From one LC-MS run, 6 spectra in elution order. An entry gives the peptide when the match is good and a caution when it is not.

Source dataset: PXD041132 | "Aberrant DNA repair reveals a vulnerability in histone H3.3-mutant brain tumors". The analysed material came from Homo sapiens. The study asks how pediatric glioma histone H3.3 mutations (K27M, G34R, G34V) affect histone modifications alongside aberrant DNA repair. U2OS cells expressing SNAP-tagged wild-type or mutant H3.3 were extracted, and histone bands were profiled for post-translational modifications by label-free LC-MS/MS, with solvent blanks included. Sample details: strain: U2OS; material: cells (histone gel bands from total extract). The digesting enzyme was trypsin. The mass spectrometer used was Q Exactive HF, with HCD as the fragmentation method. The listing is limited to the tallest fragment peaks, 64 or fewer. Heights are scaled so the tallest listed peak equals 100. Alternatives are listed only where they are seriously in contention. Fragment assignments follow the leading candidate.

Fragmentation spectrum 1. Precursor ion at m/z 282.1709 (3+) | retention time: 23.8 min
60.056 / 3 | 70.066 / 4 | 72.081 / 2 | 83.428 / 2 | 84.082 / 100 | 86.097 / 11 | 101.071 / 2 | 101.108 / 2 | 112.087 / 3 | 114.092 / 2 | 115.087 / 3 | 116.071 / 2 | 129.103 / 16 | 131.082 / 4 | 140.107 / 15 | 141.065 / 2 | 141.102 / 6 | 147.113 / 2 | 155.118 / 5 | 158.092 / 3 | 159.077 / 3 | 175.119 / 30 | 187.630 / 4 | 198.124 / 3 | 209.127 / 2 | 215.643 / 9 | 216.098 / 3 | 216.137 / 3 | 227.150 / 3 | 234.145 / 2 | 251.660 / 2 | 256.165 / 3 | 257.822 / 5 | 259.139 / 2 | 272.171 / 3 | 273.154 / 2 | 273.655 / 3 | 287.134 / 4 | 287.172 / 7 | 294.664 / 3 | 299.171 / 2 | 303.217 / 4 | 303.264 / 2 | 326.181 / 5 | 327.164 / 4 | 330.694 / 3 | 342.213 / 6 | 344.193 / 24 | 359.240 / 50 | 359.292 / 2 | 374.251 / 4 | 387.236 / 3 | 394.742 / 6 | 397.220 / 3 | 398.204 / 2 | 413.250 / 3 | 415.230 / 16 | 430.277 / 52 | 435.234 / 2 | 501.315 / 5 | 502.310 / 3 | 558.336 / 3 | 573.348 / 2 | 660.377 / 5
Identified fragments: 175.12 y1, 359.24 y2, 430.28 y3, 215.64 y3 2+, 501.32 y4, 558.34 y5, 216.14 b2, 287.17 b3, 344.19 b4, 415.23 b5, 158.09 y1-NH3, 342.21 y2-NH3, 413.25 y3-NH3, 198.12 b2-H2O, 326.18 b4-H2O, 327.16 b4-NH3, 397.22 b5-H2O, 398.20 b5-NH3, 101.11 a1, 387.24 a5, 131.08 internal SA-CO, 141.07 internal SA-H2O, 159.08 internal SA, 216.10 internal SAG, 256.17 internal AK(prop), 287.13 internal SAGA, 84.08 K-NH3 immonium, 112.09 R-NH3 immonium
Likeliest peptide: KSAGAAK(prop)R
Confidence: 90%
Also possible: -
Theoretical neutral mass: 843.4927 Da | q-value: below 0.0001 | Source protein: Histone H1.4 (H1-4, P10412) | Neutral mass: 843.491 Da

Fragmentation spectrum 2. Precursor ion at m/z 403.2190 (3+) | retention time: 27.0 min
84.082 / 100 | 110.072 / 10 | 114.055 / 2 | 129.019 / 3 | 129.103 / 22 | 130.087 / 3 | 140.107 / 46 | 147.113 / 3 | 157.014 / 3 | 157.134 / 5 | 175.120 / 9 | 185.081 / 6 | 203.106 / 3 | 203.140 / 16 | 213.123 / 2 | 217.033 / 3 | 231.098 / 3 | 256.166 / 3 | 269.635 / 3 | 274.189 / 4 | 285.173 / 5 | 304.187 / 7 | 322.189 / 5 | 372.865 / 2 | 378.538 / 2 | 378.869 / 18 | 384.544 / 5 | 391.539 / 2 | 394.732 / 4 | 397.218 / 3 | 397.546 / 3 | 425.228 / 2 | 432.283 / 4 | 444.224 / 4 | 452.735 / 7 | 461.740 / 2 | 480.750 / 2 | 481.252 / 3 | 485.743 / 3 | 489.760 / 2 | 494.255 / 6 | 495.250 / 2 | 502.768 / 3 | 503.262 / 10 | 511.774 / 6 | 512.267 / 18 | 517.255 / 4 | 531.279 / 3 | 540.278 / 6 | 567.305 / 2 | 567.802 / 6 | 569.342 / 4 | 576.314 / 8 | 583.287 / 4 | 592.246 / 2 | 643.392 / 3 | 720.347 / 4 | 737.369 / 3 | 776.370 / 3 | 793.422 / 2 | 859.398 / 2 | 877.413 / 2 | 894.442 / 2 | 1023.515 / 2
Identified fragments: 147.11 y1, 432.28 y3, 569.34 y4, 285.17 y4 2+, 793.42 y6, 397.22 y6 2+, 461.74 y7 2+, 1023.52 y8, 512.27 y8 2+, 776.37 b6, 480.75 b7 2+, 531.28 b8 2+, 129.10 y1-H2O, 130.09 y1-NH3, 452.74 y7-H2O 2+, 503.26 y8-H2O 2+, 157.13 a1, 397.55 prec-NH3 3+, 84.08 K-NH3 immonium, 110.07 H immonium
Likeliest peptide: K(prop)TESHHK(prop)TK
Confidence: 45%
Also possible: K(prop)TESHHKTK(prop) (prob. 40%); anything else (prob. 15%)
Same sequence; the site is what is uncertain.
Source protein: Histone H2A type 1-J (H2AC14, Q99878) | Neutral mass: 1206.635 Da

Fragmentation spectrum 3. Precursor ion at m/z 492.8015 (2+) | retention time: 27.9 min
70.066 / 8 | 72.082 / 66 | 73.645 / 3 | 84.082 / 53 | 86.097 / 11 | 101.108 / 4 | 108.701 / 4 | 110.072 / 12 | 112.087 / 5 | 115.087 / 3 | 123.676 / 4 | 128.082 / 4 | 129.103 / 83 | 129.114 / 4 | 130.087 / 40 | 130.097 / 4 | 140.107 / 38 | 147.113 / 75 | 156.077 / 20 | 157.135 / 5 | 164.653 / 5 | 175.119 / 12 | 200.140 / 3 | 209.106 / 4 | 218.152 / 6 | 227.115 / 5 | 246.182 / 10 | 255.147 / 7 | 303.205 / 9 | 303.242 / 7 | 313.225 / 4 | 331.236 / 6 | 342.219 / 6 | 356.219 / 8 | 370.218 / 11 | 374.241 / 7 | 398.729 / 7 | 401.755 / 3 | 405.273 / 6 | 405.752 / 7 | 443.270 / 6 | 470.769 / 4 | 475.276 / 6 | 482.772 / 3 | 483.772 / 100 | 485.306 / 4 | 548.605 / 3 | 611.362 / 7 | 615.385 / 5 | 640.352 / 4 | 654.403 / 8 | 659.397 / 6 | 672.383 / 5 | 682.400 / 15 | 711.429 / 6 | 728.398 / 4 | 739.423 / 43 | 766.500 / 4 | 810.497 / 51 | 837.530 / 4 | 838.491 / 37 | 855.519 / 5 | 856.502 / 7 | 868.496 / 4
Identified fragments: 147.11 y1, 246.18 y2, 303.21 y3, 374.24 y4, 615.39 y6, 443.27 y8 2+, 370.22 b3, 611.36 b5, 682.40 b6, 739.42 b7, 838.49 b8, 129.10 y1-H2O, 130.09 y1-NH3, 868.50 y8-NH3, 654.40 a6, 711.43 a7, 810.50 a8, 72.08 V immonium, 84.08 K-NH3 immonium, 101.11 K immonium, 112.09 R-NH3 immonium, 129.11 R immonium
Likeliest peptide: VNRGK(prop)AGVK
Confidence: 90%
Also possible: -
Theoretical neutral mass: 983.5876 Da | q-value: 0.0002 | Source protein: Heterogeneous nuclear ribonucleoproteins C1/C2 (HNRNPC, P07910) | Neutral mass: 983.588 Da

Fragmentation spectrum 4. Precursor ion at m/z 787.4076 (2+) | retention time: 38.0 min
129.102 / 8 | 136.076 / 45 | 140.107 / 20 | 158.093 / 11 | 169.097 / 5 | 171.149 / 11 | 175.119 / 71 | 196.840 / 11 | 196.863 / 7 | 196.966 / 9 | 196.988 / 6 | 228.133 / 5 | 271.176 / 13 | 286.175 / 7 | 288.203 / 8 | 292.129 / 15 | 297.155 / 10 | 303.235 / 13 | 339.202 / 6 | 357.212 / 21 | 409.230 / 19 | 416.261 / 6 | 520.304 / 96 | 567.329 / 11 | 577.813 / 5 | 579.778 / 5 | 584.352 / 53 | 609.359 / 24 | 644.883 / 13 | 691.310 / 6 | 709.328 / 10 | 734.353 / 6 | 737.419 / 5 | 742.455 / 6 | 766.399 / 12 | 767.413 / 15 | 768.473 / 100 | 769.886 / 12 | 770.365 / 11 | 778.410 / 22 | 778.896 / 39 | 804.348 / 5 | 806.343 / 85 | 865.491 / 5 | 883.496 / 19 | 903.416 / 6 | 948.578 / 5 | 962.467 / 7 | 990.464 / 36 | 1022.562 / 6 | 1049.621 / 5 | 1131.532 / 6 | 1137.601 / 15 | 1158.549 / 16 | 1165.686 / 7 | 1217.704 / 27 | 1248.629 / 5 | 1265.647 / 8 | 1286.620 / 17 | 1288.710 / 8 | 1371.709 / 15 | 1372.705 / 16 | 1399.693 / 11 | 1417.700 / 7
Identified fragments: 175.12 y1, 288.20 y2, 416.26 y3, 584.35 y5, 768.47 y6, 883.50 y7, 520.30 y8 2+, 577.81 y9 2+, 292.13 b3, 691.31 b6, 806.34 b7, 990.46 b8, 1158.55 b10, 579.78 b10 2+, 1286.62 b11, 1399.69 b12, 158.09 y1-NH3, 271.18 y2-NH3, 567.33 y5-NH3, 865.49 y7-H2O, 1022.56 y8-NH3, 1137.60 y9-NH3, 1265.65 y10-NH3, 962.47 a8, 778.41 prec-H2O 2+, 778.90 prec-NH3 2+, 169.10 internal PA, 297.16 internal PAQ, 136.08 Y immonium
Likeliest peptide: GAYQDRDK(prop)PAQIR
Confidence: 90%
Also possible: -
Theoretical neutral mass: 1572.8009 Da | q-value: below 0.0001 | Source protein: T-complex protein 1 subunit delta (CCT4, P50991) | Neutral mass: 1572.801 Da

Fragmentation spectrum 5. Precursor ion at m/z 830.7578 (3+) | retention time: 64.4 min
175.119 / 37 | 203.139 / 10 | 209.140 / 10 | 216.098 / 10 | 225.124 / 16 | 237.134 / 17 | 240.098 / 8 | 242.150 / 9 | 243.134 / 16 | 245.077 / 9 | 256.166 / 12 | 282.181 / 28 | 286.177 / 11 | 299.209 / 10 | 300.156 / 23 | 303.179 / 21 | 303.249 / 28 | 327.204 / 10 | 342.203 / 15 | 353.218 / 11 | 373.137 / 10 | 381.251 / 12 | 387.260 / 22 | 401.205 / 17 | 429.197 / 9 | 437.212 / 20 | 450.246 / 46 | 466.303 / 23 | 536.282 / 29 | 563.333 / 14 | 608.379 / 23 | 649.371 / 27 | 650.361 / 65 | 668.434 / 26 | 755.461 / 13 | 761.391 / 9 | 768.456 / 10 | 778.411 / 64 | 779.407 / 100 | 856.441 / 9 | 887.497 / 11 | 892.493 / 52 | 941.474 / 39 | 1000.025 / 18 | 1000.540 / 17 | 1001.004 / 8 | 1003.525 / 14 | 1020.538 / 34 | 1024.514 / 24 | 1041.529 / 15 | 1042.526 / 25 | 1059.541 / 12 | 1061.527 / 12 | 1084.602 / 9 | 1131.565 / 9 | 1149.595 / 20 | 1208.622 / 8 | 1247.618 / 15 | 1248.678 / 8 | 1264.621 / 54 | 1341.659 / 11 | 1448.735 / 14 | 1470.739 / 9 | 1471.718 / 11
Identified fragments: 175.12 y1, 303.18 y2, 450.25 y3, 563.33 y4, 650.36 y5, 779.41 y6, 892.49 y7, 1020.54 y8, 1149.60 y9, 1264.62 y10, 1448.74 y11, 237.13 b2, 437.21 b4, 536.28 b5, 649.37 b6, 778.41 b7, 941.47 b8, 1042.53 b9, 1341.66 b11, 856.44 b14 2+, 761.39 y6-H2O, 1003.53 y8-NH3, 1131.57 y9-H2O, 1024.51 b9-H2O, 1208.62 b10-H2O, 209.14 a2, 225.12 internal LE-H2O, 242.15 internal QL, 243.13 internal LE, 245.08 internal DE, 286.18 internal TK(prop), 300.16 internal K(prop)D, 342.20 internal EVL, 373.14 internal DEQ, 401.21 internal TK(prop)D, 429.20 internal K(prop)DE
Likeliest peptide: HVAEVLEYTK(prop)DEQLESLFQR
Confidence: 90%
Also possible: -
Theoretical neutral mass: 2489.2438 Da | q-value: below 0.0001 | Source protein: Eukaryotic translation initiation factor 2 subunit 1 (EIF2S1, P05198) | Neutral mass: 2489.252 Da

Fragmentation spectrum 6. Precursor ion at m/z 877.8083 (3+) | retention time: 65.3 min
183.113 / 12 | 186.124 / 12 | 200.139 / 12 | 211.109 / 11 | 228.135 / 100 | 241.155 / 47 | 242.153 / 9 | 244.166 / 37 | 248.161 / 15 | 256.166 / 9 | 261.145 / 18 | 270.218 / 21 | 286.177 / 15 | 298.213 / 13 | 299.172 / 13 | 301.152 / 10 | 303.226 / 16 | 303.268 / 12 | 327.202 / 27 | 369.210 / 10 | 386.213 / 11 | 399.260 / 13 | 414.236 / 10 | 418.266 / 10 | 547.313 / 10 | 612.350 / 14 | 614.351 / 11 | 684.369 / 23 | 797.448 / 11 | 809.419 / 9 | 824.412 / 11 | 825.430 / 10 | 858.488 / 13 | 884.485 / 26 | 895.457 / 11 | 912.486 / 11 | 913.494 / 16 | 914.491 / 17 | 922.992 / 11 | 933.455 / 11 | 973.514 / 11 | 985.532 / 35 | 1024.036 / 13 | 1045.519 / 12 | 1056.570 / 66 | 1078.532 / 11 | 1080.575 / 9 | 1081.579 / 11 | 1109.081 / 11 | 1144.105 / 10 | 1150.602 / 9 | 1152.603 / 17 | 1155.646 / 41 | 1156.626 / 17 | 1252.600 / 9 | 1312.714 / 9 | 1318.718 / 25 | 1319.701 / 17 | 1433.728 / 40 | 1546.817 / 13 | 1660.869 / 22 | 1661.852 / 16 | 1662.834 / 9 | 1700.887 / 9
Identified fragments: 248.16 y2, 418.27 y4, 547.31 y5, 684.37 y6, 797.45 y7, 884.49 y8, 985.53 y9, 1056.57 y10, 1155.65 y11, 1318.72 y12, 1433.73 y13, 1546.82 y14, 1660.87 y15, 922.99 y16 2+, 973.51 y17 2+, 1024.04 y18 2+, 1080.58 y19 2+, 1109.08 y20 2+, 1152.60 y21 2+, 228.14 b2, 327.20 b3, 414.24 b4, 1312.71 b12, 914.49 y16-NH3 2+, 1144.11 y21-NH3 2+, 211.11 b2-NH3, 200.14 a2, 286.18 internal TK(prop), 299.17 internal K(prop)N, 301.15 internal NVS
Likeliest peptide: INVSGLTTK(prop)NLDYVATSIHEAVTK picked at isotope +1
Confidence: 90%
Also possible: -
Theoretical neutral mass: 2629.3963 Da | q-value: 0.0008 | Source protein: Aspartate aminotransferase, cytoplasmic (GOT1, P17174) | Neutral mass: 2630.403 Da (M+1 peak)